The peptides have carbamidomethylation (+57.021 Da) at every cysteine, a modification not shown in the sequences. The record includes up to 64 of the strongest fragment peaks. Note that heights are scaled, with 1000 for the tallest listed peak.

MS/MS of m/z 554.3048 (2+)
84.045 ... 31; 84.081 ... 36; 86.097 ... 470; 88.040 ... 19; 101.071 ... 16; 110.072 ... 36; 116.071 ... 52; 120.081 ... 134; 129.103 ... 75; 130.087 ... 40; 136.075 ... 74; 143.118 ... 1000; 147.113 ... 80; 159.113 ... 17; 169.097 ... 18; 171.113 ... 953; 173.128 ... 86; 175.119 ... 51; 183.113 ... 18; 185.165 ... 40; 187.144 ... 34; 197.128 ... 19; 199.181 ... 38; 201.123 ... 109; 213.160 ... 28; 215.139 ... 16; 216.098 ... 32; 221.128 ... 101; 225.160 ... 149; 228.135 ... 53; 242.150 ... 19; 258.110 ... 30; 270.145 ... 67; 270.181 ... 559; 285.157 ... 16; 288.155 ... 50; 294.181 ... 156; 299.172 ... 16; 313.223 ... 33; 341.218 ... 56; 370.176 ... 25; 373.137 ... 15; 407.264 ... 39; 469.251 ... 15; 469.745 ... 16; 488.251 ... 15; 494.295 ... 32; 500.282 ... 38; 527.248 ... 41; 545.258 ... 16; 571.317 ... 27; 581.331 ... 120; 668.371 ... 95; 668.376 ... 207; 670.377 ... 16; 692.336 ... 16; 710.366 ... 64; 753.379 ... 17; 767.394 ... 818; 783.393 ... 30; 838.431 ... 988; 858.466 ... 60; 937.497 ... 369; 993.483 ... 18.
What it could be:
* GIVAGESSLFK | 0.99
Modified residues: none
Chemical formula: C50H82N12O16
Error: -1.9 ppm
Matched intensity: 83%
Backbone bonds with an ion: 9 of 10
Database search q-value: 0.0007
Neutral mass: 1106.595 Da
Residues the ladder does not order: G1-I2
Marked peaks: {"143.118": "a(2)", "838.431": "y(8)", "171.113": "b(2)", "767.394": "y(7)", "270.181": "b(3)", "86.097": "immonium L/I", "937.497": "y(9)", "294.181": "y(2)", "120.081": "immonium F", "581.331": "y(5)", "201.123": "internal SL", "173.128": "internal SL-CO", "147.113": "y(1)", "129.103": "y(1)-H2O", "270.145": "internal SSL-H2O", "710.366": "y(6)", "341.218": "b(4)", "228.135": "internal VAG", "288.155": "internal SSL", "185.165": "internal IV-CO", "130.087": "y(1)-NH3", "407.264": "y(3)", "84.081": "immonium K-NH3", "313.223": "a(4)", "494.295": "y(4)", "84.045": "immonium E-H2O", "258.110": "internal AGE", "213.160": "internal IV", "183.113": "internal SL-H2O", "469.251": "y(9) 2+"}

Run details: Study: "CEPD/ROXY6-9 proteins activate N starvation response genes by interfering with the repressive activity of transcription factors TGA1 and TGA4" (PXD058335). Organism(s): Arabidopsis thaliana. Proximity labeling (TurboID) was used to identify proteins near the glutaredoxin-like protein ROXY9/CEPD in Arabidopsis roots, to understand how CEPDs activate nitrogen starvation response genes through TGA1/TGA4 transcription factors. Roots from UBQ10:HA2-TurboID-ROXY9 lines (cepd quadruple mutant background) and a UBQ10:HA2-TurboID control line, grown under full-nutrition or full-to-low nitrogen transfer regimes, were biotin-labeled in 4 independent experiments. Sample details: strain: Col-0; material: root; treatment: biotin 150 µM, 1 h; extract: streptavidin pull-down of biotinylated proteins. The digest was prepared with trypsin. The instrument used was Q Exactive HF. The software merged each recognised isotope cluster into one peak at charge 1.